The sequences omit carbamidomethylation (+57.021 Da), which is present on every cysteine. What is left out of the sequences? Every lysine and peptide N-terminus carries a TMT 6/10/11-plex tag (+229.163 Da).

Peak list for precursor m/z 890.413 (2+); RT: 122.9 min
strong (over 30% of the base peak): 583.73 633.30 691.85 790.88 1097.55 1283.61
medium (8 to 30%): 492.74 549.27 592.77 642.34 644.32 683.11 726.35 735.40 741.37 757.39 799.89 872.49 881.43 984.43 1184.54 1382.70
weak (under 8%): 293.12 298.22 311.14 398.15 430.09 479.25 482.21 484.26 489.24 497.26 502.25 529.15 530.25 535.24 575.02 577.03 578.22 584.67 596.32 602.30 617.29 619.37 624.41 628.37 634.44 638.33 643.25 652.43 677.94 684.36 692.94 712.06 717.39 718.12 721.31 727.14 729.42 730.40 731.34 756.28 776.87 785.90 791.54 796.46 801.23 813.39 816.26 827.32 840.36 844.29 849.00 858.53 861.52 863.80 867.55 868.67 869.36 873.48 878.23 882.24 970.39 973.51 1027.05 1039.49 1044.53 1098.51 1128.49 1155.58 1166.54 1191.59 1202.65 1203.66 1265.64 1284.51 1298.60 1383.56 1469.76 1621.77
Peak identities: 293.12 (y2-H2O+); 311.14 (y2+); 398.15 (y3+); 479.25 (y4-H2O+); 482.21 (b2+); 492.74 (b7++); 497.26 (y4+); 549.27 (b8++); 592.77 (b9++); 596.32 (y5+); 633.30 (b10-H2O++); 642.34 (b10++); 691.85 (b11++); 726.35 (b12-H2O++); 735.40 (b12++); 741.37 (b5+); 790.88 (b13-H2O++); 796.46 (y7+); 799.89 (b13++); 869.36 (b6+); 881.43 (prec-H2O++); 984.43 (b7+); 1039.49 (y9+); 1097.55 (b8+); 1098.51 (b8+ isotope); 1166.54 (b9-H2O+); 1184.54 (b9+); 1265.64 (b10-H2O+); 1283.61 (b10+); 1284.51 (b10+ isotope); 1382.70 (b11+); 1383.56 (b11+ isotope); 1469.76 (b12+)
Sequence: HDSGDQDISVVSEY (confidence 99%)
Elemental formula: C72[13C]4H115N18[15N]O30 | Explained intensity: 71% | Source protein: 5'-nucleotidase (Nt5e, P21588) | Cleavage: one end was not made by the enzyme | Order not shown by the fragments: H1-D2, S3-D5

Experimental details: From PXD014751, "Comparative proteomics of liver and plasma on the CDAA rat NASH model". The biological material was derived from Rattus norvegicus. Experimental condition: strain: Han Wistar (RjHan:WI); time: 12 weeks on diet; diet: CDAA and CSAA animals mixed in one TMT plex. Protease used: trypsin. Acquired on Orbitrap Fusion Lumos with CID. Fragment masses are of low resolution, good to about 0.5 m/z.